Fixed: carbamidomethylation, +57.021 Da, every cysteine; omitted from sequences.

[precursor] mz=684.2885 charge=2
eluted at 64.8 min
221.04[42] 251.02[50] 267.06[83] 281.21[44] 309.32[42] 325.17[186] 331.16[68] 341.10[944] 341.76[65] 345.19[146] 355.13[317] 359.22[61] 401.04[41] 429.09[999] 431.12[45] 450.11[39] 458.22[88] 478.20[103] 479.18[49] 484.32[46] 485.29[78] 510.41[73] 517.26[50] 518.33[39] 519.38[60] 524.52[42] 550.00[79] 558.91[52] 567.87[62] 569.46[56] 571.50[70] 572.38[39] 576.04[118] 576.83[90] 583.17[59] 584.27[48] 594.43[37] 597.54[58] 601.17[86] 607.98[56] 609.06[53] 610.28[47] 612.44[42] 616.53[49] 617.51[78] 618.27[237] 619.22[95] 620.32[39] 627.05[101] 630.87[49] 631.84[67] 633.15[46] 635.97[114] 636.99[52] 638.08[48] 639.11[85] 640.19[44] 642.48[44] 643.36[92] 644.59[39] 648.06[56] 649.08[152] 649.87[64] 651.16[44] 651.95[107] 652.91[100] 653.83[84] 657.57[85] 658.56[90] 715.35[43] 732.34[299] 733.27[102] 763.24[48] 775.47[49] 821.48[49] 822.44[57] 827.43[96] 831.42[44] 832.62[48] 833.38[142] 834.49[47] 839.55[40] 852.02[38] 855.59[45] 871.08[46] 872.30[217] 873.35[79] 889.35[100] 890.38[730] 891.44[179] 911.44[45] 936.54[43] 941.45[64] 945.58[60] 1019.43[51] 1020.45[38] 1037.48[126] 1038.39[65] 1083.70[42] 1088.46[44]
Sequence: DTNFGTNCICR(+10.01) (very strong)
Modifications: a heavy SILAC label on R11
Molecular formula: C47[13C]6H84N14[15N]4O20S2
Theoretical neutral mass: 1366.5633 Da
Bond coverage: 8 of 10
Observed mass: 1366.562 Da
Order not shown by the fragments: T2-N3, C10-R11
Fragment assignments: {"y2": 345.19, "y3": 458.22, "y4": 618.27, "y5": 732.34, "y6": 833.38, "y7": 890.38, "y8": 1037.48, "y10^2": 627.05, "b3": 331.16, "b4": 478.20, "y4-NH3": 601.17, "y5-NH3": 715.35, "y7-H2O": 872.30, "y8-H2O": 1019.43, "b5-H2O": 517.26, "a4": 450.11, "y6 isotope": 834.49, "y7 isotope": 891.44, "y8 isotope": 1038.39}

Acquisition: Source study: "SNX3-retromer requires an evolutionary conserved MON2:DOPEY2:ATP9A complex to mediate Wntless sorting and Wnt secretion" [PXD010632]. Species sampled: Homo sapiens. Recorded for this sample: strain: RPE-1; material: cell lysate; extract: GFP nanotrap immunoprecipitation; silac channels: GFP (light), GFP-SNX3 (medium), GFP-SNX12 (heavy). The enzyme used for digestion was trypsin. Acquisition: CID on LTQ Orbitrap Velos. The fragment scans are low resolution (about ±0.5 m/z).